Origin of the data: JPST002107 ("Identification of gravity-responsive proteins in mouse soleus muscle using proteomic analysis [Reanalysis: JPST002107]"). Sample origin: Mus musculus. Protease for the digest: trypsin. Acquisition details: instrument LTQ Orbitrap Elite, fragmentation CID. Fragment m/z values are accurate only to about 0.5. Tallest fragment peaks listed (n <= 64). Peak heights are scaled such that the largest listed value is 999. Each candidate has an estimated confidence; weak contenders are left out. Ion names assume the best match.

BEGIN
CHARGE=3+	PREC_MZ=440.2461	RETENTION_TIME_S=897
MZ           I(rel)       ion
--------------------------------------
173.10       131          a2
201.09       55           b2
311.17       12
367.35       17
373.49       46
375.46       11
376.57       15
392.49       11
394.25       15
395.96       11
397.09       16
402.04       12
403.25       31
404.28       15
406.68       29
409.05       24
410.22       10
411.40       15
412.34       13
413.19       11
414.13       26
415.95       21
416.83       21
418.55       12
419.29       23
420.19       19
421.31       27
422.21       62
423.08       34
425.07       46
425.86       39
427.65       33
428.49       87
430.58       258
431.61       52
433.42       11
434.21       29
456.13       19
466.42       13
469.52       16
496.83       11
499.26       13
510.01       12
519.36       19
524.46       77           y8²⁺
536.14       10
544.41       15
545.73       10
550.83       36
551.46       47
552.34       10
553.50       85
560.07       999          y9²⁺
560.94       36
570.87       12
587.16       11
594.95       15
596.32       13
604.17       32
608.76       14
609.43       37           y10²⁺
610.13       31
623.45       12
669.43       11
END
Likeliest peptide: TVAHIQTVQH[+57.0215]K (prob. 0.50); or TVAH[+57.0215]IQTVQHK (prob. 0.15)